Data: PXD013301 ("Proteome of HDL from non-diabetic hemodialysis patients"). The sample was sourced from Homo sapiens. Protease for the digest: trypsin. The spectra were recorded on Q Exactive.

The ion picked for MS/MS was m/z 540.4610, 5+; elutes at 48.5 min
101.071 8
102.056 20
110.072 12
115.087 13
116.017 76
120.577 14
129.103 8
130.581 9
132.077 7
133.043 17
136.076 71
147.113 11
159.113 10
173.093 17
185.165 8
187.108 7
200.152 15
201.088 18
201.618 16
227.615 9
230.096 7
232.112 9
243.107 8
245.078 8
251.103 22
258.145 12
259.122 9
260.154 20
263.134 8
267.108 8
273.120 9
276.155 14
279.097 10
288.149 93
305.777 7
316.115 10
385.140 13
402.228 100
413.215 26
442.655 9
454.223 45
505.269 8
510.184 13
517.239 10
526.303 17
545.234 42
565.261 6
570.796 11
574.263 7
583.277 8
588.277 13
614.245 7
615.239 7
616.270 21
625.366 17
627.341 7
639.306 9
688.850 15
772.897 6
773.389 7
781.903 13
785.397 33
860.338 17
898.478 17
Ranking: none found